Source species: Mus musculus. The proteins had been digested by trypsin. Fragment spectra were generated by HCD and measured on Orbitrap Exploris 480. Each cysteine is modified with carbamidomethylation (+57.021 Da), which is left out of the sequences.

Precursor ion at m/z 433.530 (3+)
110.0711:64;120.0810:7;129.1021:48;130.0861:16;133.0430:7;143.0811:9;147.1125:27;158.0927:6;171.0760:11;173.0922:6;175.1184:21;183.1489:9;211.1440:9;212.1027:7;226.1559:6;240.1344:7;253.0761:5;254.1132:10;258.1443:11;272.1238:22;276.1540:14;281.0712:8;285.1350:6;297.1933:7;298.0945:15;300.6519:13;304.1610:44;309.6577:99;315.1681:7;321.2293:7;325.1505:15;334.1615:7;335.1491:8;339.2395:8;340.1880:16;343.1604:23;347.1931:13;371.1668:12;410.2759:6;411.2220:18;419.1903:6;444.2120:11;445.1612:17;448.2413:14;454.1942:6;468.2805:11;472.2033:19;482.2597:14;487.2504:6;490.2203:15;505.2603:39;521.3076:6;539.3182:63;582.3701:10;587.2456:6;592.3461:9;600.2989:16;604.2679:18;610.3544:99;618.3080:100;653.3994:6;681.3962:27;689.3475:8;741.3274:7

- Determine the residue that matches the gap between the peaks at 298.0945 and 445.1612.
  The spacing comes out at 147.0667. That corresponds to phenylalanine (F), residue mass 147.0684.

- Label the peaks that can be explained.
  110.0711 → imm. H
304.1610 → y2
175.1184 → y1
604.2679 → y5
445.1612 → b3
298.0945 → b2
490.2203 → y4
371.1668 → y6++
741.3274 → y6
133.0430 → a1
120.0810 → imm. F
158.0927 → y1-NH3
419.1903 → y3
587.2456 → y5-NH3

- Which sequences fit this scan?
  CHFIHNADER
Confidence: probable, 90%

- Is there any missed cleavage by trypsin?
  No, none.

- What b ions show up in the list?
  b2 and b3.

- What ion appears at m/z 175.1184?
  Peak at m/z 175.1184, assigned y1: the last residue (R), charge 1+.

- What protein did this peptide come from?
  mRNA decay activator protein ZFP36L2 (Zfp36l2, P23949), residues 214 to 223.